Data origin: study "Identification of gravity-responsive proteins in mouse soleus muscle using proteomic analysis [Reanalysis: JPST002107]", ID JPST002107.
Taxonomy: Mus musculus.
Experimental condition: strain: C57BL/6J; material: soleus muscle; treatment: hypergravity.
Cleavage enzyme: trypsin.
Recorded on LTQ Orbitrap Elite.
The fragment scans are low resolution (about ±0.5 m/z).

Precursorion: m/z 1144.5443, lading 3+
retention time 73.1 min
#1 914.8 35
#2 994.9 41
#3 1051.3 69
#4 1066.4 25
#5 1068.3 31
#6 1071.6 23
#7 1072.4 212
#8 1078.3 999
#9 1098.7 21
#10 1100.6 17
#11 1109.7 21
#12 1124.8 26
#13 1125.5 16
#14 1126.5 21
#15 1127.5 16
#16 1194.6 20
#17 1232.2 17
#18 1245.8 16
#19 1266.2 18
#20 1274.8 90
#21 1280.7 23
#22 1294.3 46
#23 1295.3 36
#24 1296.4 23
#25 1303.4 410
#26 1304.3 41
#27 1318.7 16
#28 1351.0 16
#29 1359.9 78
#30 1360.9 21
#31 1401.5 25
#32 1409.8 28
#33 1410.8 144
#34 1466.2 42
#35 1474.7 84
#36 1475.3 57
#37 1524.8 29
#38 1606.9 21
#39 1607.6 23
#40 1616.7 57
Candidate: SLPSVETLGC(cam)TSVIC(cam)SDK(cam)TGTLTTNQMSVC(cam)K
Confidence: 0.15
Not ruled out: SLPSVETLGC(cam)TSVIC(cam)SDKTGTLTTNQM(cam)SVC(cam)K (confidence 0.10); SLPSVETLGC(cam)TSVIC(cam)SD(cam)KTGTLTTNQMSVC(cam)K (confidence 0.10)
These differ only in where the modification sits.
Precursor neutral mass: 3430.611 Da
Annotated peaks (first sequence): y29^3+ = 1078.3 | y21^2+ = 1194.6 | y22^2+ or b24-H2O^2+ = 1274.8 | y23^2+ = 1303.4 | y26^2+ = 1474.7